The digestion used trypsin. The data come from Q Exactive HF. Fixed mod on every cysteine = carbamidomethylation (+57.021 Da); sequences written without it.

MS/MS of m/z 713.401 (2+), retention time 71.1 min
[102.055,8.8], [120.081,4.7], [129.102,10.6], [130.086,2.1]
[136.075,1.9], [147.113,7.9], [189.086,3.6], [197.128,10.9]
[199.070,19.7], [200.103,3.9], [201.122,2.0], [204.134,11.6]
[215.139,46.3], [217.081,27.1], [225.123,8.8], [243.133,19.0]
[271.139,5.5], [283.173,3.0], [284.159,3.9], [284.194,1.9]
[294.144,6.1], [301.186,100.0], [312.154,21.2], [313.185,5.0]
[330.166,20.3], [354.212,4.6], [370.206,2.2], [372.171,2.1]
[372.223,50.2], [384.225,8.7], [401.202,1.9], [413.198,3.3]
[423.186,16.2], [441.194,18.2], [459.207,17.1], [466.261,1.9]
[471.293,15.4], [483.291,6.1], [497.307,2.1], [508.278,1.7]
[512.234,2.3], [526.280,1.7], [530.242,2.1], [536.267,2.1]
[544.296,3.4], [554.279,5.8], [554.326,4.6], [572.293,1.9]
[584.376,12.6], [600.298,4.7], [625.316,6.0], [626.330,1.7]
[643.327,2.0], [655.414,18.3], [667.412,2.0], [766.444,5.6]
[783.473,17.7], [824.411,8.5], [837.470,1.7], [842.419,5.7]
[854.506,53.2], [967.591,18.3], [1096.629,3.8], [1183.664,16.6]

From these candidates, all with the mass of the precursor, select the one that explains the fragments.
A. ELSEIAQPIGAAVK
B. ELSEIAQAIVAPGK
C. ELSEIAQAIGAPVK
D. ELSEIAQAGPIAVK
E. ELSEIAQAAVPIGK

B, ELSEIAQAIVAPGK.

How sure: confident, 99%
Peak identities: 102.055 = a1 | 129.102 = y1-18 | 130.086 = y1-17 | 147.113 = y1 | 189.086 = internal SE-28 | 199.070 = internal SE-18 | 200.103 = internal AQ | 201.122 = internal LS | 204.134 = y2 | 215.139 = a2 | 217.081 = internal SE | 225.123 = b2-18 | 243.133 = b2 | 271.139 = internal AQA | 283.173 = y3-18 | 284.159 = y3-17 | 284.194 = internal AIV | 301.186 = y3 | 312.154 = b3-18 | 313.185 = internal IAQ | 330.166 = b3 | 354.212 = y4-18 | 372.223 = y4 | 384.225 = internal IAQA | 401.202 = internal SEIA | 441.194 = b4-18 | 459.207 = b4 | 471.293 = y5 | 544.296 = a5 | 554.279 = b5-18 | 572.293 = b5 | 584.376 = y6 | 625.316 = b6-18 | 643.327 = b6 | 655.414 = y7 | 766.444 = y8-17 | 783.473 = y8 | 824.411 = b8-18 | 837.470 = y9-17 | 842.419 = b8 | 854.506 = y9 | 967.591 = y10 | 1096.629 = y11 | 1183.664 = y12